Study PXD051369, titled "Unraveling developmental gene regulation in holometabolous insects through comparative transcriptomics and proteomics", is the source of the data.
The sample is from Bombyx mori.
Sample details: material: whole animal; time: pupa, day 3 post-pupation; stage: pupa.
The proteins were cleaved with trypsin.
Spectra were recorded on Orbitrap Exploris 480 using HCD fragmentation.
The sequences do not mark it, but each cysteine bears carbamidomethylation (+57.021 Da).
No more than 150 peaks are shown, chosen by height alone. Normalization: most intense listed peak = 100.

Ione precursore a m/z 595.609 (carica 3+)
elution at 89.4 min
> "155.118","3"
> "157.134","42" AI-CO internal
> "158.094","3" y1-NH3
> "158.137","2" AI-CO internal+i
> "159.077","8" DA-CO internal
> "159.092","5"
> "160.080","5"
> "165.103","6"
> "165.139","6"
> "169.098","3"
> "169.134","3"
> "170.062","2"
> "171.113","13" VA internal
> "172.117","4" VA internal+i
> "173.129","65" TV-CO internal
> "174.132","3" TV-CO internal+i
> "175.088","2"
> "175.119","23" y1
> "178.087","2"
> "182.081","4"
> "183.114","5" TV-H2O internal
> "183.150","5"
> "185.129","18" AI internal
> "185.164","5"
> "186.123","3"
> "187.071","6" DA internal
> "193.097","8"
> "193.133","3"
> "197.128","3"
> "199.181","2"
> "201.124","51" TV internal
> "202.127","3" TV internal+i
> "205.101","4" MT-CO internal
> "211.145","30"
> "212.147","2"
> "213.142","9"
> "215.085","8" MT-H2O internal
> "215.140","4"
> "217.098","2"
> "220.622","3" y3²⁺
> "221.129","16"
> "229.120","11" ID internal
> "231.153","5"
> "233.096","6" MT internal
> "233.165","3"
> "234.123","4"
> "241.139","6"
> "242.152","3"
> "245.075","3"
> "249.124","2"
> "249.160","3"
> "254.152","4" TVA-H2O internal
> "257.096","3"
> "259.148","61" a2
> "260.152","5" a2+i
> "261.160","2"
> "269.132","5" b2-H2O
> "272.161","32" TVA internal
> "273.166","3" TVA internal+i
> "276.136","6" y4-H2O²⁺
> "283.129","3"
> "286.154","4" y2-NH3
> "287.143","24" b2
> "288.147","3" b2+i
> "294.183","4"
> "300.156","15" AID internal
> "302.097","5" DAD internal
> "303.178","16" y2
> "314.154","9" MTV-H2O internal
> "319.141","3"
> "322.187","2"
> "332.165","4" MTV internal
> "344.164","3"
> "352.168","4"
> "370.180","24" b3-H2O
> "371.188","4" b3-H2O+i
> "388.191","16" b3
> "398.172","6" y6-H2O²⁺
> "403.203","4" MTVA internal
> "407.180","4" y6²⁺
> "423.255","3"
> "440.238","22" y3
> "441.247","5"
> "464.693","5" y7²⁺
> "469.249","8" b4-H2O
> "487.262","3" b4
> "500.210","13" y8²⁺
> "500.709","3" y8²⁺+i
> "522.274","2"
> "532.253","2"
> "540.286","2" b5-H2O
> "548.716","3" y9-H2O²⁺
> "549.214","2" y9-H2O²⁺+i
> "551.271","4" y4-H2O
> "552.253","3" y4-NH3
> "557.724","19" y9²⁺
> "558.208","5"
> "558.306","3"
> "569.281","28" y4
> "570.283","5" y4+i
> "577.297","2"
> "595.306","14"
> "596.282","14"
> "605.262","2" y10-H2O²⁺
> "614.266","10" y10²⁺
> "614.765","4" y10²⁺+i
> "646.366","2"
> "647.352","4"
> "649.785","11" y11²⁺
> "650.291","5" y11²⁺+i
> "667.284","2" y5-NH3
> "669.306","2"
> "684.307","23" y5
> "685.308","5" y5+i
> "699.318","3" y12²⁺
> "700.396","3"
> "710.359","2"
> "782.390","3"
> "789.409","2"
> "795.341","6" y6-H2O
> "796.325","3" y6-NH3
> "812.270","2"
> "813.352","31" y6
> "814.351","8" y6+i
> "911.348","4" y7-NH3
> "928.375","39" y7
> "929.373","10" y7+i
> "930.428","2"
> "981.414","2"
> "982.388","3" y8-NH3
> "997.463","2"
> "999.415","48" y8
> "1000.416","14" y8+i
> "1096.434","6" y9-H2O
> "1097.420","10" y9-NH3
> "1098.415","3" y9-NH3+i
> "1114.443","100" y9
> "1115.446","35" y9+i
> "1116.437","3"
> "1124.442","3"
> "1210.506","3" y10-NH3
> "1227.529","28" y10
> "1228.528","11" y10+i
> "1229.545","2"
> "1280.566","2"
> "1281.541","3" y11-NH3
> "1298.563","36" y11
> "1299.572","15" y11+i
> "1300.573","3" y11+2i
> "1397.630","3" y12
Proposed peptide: [Acetyl]-IMTVAIDADEDEHQR 85%
Modified residues: acetylation on the N-terminus
Molecular formula: C73H117N21O29S
Intensity explained: 81%
Bond coverage: 13 of 14
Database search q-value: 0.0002
Order taken from the database: I1-M2